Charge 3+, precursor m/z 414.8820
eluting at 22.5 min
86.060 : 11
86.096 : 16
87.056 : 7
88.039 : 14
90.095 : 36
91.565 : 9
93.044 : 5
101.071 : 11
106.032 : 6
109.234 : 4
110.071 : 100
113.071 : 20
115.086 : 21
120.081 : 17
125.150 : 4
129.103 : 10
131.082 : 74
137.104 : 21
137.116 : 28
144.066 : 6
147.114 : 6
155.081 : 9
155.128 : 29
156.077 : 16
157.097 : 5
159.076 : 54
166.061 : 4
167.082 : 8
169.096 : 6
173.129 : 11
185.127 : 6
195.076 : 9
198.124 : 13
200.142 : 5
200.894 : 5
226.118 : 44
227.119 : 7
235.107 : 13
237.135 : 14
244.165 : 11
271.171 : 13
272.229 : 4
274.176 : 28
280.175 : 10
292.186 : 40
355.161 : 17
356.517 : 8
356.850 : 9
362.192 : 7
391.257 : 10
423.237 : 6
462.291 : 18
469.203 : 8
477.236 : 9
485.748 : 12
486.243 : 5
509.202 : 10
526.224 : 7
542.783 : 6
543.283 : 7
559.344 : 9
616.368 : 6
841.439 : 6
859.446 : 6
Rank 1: ASPQENGPAVHK[Label:13C(6)15N(2)], very strong
Mods: a heavy SILAC label on K12
Calculated mass: 1241.6244 Da
Mass error: -0.2 ppm
Explained intensity: 57%
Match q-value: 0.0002
Protein: Protein PRRC2B (PRRC2B, Q5JSZ5)
Protein's organism: Homo sapiens
Precursor neutral mass: 1241.624 Da
Annotated peaks: {"87.06": "imm N", "101.07": "imm Q", "110.07": "imm H", "131.08": "a2", "137.12": "y1-H2O", "155.13": "y1", "159.08": "b2", "226.12": "int GPA", "274.18": "y2-H2O", "280.18": "y5++", "292.19": "y2", "355.16": "int PQE", "362.19": "y10+++", "391.26": "y3", "462.29": "y4", "469.20": "int PQEN", "485.75": "y9-NH3++", "526.22": "int PQENG", "542.78": "y10++", "543.28": "y10++ iso1", "559.34": "y5", "616.37": "y6", "841.44": "y8-H2O", "859.45": "y8"}

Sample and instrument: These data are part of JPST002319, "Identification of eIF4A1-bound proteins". This one is from Homo sapiens. Experimental condition: strain: HEK293; material: cells; extract: streptavidin pulldown; silac mix: light naive cells vs heavy SBP-tagged eIF4A1-expressing cells. Peptides were produced with trypsin as the protease. MS used: Q Exactive.